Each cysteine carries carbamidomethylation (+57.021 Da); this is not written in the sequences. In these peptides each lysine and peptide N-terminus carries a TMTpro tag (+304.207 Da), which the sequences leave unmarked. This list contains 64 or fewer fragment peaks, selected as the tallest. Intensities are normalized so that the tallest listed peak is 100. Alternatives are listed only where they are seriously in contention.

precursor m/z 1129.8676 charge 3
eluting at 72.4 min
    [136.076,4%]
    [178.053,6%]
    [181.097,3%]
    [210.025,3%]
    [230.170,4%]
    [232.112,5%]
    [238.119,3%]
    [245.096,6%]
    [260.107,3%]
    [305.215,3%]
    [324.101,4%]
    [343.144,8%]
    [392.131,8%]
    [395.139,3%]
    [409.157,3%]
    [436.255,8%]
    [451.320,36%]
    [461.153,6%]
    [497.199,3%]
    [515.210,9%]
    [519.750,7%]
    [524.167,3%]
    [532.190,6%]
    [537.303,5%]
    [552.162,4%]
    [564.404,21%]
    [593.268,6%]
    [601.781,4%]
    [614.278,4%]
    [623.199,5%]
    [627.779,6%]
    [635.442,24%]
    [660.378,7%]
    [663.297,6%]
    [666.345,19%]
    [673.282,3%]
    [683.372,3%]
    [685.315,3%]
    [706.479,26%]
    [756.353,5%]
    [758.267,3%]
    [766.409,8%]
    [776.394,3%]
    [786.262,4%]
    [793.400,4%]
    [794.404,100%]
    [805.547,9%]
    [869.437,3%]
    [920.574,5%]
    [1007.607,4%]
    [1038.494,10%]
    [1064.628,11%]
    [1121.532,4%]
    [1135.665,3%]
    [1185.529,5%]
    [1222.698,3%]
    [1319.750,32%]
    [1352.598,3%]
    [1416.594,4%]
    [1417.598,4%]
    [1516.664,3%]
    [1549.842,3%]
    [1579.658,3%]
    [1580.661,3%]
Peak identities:
136.076 → imm. Y
232.112 → internal-CV-CO
245.096 → internal-PM[+15.9949]
260.107 → internal-CV
305.215 → whole tag
324.101 → internal-YC
392.131 → internal-PM[+15.9949]M[+15.9949]
395.139 → internal-CAY
436.255 → b1
451.320 → y1
515.210 → internal-PSAGSD
537.303 → b2
552.162 → internal-PM[+15.9949]M[+15.9949]C
564.404 → y2
623.199 → internal-PM[+15.9949]M[+15.9949]CA
635.442 → y3
660.378 → y11++
666.345 → b3
706.479 → y4
766.409 → a4
776.394 → b4-H2O
786.262 → internal-PM[+15.9949]M[+15.9949]CAY
794.404 → b4
805.547 → y5
920.574 → y6
1007.607 → y7
1038.494 → b6
1064.628 → y8
1121.532 → b7-CH4SO
1135.665 → y9
1185.529 → b7
1222.698 → y10
1319.750 → y11
1352.598 → b9-CH4SO
1416.594 → b9
1417.598 → b9 isotope
1549.842 → y13
1579.658 → b10
1580.661 → b10 isotope
Proposed sequence: MTEQPM[+15.9949]M[+15.9949]CAYCVTEPSAGSDVAAIK - almost certain
Molecular formula: C129[13C]14H233N31[15N]4O48S5 | Calculated monoisotopic mass: 3386.5822 Da | Share of listed intensity explained: 80% | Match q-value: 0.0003 | Organism: Mus musculus | Neutral mass: 3386.581 Da | Order not shown by the fragments: P5-M6, C8-A9, C11-V12, T13-E14

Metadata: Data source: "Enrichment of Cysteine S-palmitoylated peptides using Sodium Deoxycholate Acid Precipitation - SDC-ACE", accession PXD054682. The study covers Acyrthosiphon pisum and Mus musculus. Conditions of this sample: material: tissue membrane protein fraction (pooled TMT mix of six tissues); tmt channels: kidney, heart, brain, liver, brown adipose tissue, white adipose tissue (2 replicates each), tissue mixture; extract: SDC-ACE enriched de-palmitoylated peptides; method: TMTpro labelling, high pH RP fractionation, Orbitrap Exploris 480, HCD; fraction: high pH fraction 05. The digesting enzyme was trypsin. Fragmentation used: HCD.